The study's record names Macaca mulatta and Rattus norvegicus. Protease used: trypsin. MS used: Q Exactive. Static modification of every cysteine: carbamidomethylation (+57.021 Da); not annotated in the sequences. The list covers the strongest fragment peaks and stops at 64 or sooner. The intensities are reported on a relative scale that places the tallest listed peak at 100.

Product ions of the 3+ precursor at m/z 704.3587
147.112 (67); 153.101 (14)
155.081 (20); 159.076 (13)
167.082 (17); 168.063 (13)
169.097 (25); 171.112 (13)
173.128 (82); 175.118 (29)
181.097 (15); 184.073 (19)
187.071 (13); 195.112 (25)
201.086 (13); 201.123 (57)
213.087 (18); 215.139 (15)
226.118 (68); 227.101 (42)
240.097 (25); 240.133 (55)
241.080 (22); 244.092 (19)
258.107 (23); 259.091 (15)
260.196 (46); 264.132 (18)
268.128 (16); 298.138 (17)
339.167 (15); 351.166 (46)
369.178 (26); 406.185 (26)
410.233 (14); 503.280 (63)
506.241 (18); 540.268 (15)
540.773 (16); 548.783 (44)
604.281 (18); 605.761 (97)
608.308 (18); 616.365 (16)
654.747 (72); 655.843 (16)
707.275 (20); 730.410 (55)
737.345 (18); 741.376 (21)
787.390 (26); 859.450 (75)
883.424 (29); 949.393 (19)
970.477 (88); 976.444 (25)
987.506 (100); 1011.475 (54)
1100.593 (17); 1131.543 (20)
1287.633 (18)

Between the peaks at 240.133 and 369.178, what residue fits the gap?
The two peaks differ by 129.045; this matches glutamate (E), residue mass 129.043.

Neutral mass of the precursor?
From (m/z − 1.00728) × 3 we get 2110.054 Da.

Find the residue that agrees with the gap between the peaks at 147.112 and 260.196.
It works out to 113.084, which fits leucine or isoleucine (L/I) (residue mass 113.084).

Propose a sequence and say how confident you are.
(-17.03)-QKEKEEQQLQENINELK
Probability: 0.99

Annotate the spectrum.
147.112 [y1] | 260.196 [y2] | 503.280 [y4] | 616.365 [y5] | 730.410 [y6] | 859.450 [y7] | 987.506 [y8] | 1100.593 [y9] | 240.133 [b2] | 369.178 [b3] | 1011.475 [b8] | 506.241 [b8(2+)] | 970.477 [y8-17] | 351.166 [b3-18] | 608.308 [b5-18] | 737.345 [b6-18] | 240.097 [int EQ-18] | 241.080 [int EE-18] | 244.092 [int EN] | 258.107 [int EQ] | 259.091 [int EE]

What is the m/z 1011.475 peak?
m/z 1011.475, ion b8, the first 8 residues (QKEKEEQQ), charge 1+.